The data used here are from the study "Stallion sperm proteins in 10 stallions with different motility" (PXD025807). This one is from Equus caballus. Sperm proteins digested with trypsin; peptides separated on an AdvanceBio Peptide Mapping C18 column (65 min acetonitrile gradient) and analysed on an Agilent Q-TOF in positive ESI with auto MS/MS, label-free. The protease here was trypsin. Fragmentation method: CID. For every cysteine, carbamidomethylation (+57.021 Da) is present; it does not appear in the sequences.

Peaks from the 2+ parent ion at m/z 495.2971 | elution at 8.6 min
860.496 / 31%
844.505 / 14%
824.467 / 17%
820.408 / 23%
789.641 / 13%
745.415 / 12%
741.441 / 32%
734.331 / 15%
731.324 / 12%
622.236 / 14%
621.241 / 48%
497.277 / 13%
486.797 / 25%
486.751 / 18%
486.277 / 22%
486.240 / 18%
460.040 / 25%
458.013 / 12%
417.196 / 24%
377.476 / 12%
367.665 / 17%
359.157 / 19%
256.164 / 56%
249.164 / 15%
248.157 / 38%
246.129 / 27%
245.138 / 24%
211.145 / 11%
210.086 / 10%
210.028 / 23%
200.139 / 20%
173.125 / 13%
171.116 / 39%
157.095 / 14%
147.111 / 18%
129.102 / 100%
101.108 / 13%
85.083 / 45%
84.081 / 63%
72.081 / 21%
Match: KQGLQVSTK with an M+1 precursor
Chance of being right: 40%
Other candidates: ELDRVKTK with an M+1 precursor 5%
More than one peptide fits the precursor and some of the fragments.
Peak labels (first sequence): 72.08 [imm(V)], 84.08 [imm(K-17)], 101.11 [a1], 129.10 [y1-18], 147.11 [y1], 248.16 [y2], 486.28 [prec-17(2+)], 824.47 [b8-18], 860.50 [y8]